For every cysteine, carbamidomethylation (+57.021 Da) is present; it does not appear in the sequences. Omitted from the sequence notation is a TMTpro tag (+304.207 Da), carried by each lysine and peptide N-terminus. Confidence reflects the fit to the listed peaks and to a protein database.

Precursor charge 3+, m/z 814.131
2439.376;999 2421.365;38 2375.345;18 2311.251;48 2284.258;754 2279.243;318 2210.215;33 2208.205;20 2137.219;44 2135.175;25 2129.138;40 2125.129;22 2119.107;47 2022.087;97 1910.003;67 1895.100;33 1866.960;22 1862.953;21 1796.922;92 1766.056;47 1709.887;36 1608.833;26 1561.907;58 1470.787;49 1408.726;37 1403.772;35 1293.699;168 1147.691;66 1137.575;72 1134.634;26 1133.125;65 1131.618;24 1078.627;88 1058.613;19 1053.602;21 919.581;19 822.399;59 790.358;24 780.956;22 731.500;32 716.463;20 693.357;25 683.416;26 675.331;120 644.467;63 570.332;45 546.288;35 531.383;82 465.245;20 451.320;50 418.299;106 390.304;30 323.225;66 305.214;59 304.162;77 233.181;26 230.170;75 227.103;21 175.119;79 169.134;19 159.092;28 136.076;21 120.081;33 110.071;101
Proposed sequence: LLLSTSLDAKDELEER
Probability correct: 99%
PTMs: only the fixed ones
Elemental formula: C94[13C]14H184N22[15N]4O36
Share of listed intensity explained: 27%
Cleavages seen: 13 of 15
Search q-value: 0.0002
Neutral mass: 2439.371 Da
Order taken from the database: A9-K10, L13-E14
Peaks accounted for:
m/z 175.119: y(1)
m/z 304.162: y(2)
m/z 305.214: cleaved tag
m/z 390.304: a(1)
m/z 418.299: b(1)
m/z 531.383: b(2)
m/z 546.288: y(4)
m/z 644.467: b(3)
m/z 675.331: y(5)
m/z 731.500: b(4)
m/z 790.358: y(6)
m/z 919.581: b(6)
m/z 1147.691: b(8)
m/z 1293.699: y(8)
m/z 1408.726: y(9)
m/z 1608.833: y(11)
m/z 1709.887: y(12)
m/z 1766.056: b(11)
m/z 1796.922: y(13)
m/z 1895.100: b(12)
m/z 1910.003: y(14)
m/z 2137.219: b(14)

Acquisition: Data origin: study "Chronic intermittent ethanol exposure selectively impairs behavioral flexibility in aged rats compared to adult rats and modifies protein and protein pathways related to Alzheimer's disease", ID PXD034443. Derived from Rattus norvegicus. Experimental condition: material: hippocampus; time: young adult (8 weeks old at start); tmt mix: ethanol gavage and water gavage rats; fraction: 7. Digestion protease: trypsin. Recorded on Q Exactive HF.